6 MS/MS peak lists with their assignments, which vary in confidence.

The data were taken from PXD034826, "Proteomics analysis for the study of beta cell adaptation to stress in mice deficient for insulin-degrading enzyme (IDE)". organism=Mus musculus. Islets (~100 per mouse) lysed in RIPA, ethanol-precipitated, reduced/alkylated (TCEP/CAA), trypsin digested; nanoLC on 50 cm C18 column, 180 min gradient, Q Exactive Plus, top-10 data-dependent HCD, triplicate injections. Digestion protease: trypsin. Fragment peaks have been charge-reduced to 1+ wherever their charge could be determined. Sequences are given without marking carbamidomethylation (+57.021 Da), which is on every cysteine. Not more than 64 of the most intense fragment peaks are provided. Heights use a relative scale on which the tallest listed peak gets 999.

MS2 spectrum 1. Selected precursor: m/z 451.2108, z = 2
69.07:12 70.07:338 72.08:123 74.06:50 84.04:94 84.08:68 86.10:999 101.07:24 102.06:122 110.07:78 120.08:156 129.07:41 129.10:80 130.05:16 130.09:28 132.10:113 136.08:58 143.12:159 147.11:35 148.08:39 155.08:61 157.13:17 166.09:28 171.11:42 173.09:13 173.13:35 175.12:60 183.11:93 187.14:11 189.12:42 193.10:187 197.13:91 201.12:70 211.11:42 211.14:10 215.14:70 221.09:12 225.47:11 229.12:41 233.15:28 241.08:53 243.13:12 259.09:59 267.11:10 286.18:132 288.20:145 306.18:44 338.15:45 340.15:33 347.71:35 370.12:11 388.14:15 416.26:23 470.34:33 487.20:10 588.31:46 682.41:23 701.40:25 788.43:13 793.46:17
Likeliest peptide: EVEEEPGL (70%)
Peak labels:
132.10  y1
189.12  y2
286.18  y3
229.12  b2
487.20  b4
171.11  y2-H2O
211.11  b2-H2O
340.15  b3-H2O
102.06  a1
201.12  a2
155.08  int. PG
241.08  int. EE-H2O
259.09  int. EE
370.12  int. EEE-H2O
388.14  int. EEE
70.07  P immonium
72.08  V immonium
84.04  E-H2O immonium
86.10  L/I immonium

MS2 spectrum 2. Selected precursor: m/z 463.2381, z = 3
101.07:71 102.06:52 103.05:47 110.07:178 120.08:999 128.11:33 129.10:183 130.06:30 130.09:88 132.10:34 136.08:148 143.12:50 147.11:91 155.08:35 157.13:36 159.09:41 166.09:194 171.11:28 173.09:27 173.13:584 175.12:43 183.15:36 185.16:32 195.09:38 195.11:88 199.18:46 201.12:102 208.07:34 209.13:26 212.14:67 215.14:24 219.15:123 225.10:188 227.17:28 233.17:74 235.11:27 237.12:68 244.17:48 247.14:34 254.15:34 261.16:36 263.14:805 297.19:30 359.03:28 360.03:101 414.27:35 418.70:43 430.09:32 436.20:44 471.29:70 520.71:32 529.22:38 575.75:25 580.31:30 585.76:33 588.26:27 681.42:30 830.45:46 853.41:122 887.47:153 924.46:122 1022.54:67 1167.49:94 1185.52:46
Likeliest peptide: SHIEIIHGYATF (60%)
Peak labels:
166.09  y1
225.10  b2
580.31  b5
830.45  b7
887.47  b8
102.06  E immonium
110.07  H immonium
120.08  F immonium
136.08  Y immonium

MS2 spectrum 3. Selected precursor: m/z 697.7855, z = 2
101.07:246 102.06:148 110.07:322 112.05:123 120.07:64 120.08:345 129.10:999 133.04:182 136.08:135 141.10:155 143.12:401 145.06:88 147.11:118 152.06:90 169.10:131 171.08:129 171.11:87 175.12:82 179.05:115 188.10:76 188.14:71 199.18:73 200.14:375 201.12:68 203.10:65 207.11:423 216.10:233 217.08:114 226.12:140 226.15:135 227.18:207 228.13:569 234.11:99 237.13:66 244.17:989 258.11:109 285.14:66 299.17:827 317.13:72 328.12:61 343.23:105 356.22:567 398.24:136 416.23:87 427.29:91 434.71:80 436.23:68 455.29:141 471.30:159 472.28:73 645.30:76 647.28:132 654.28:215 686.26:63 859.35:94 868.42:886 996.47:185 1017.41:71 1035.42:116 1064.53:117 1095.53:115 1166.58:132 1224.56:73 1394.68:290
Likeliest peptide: GSNTCEVHFENT (80%)
Peak labels:
120.07  y1
234.11  y2
647.28  y5
1035.42  y8
145.06  b2
102.06  y1-H2O
216.10  y2-H2O
217.08  y2-NH3
1017.41  y8-H2O
110.07  H immonium
120.08  F immonium
133.04  C(cam) immonium

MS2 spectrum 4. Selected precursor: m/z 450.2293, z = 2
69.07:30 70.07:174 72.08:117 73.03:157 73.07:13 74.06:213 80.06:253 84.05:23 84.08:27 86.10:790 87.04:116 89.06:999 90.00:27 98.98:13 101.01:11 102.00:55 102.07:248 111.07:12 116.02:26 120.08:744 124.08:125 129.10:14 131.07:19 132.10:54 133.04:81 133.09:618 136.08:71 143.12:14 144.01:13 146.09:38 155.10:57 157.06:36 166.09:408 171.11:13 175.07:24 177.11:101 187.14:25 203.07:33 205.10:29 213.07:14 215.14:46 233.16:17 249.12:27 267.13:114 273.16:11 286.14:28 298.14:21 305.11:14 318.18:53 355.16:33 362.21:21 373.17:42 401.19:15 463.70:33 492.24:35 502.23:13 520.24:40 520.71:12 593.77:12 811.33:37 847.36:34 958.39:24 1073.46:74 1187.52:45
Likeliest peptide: SDLGFITF (80%)
Peak labels:
166.09  y1
267.13  y2
203.07  b2
373.17  b4
520.24  b5
249.12  y2-H2O
362.21  y3-H2O
298.14  b3-H2O
355.16  b4-H2O
502.23  b5-H2O
175.07  a2
492.24  a5
286.14  int. DLG
318.18  int. LGF
74.06  T immonium
86.10  L/I immonium
120.08  F immonium

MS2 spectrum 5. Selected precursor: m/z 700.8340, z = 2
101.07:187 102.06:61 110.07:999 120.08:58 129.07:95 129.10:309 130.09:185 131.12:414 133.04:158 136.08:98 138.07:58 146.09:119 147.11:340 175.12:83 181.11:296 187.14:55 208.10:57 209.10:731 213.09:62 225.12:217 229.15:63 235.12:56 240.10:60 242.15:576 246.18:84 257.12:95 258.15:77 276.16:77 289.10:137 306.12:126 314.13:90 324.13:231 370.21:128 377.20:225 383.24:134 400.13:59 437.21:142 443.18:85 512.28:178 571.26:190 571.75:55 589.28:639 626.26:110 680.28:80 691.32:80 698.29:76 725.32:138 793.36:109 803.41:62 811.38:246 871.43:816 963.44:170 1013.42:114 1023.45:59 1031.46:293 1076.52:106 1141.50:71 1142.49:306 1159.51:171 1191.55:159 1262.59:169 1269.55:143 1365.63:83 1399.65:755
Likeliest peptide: LQQCPFDEHVK (99%)
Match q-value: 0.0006; Order not fixed by the main ion series: L1-Q2, P5-D7
Peak labels:
147.11  y1
246.18  y2
383.24  y3
512.28  y4
871.43  y7
1031.46  y8
1159.51  y9
242.15  b2
370.21  b3
129.10  y1-H2O
130.09  y1-NH3
229.15  y2-NH3
1141.50  y9-H2O
1142.49  y9-NH3
571.26  y9-H2O++
571.75  y9-NH3++
225.12  b2-NH3
257.12  int. QQ
289.10  int. QC
626.26  int. PFDEH
725.32  int. PFDEHV
101.07  Q immonium
102.06  E immonium
110.07  H immonium
120.08  F immonium
133.04  C(cam) immonium

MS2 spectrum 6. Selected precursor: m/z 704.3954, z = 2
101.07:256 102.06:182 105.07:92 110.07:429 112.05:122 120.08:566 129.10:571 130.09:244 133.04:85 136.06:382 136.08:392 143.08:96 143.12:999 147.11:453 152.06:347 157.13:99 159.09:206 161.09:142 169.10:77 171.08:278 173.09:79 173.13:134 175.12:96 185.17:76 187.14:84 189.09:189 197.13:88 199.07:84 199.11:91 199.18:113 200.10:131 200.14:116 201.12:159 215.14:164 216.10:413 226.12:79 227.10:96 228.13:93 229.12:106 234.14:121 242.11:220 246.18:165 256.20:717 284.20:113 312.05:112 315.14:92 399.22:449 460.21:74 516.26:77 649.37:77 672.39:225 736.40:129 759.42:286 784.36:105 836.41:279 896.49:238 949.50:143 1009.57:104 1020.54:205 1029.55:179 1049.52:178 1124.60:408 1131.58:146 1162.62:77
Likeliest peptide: not identified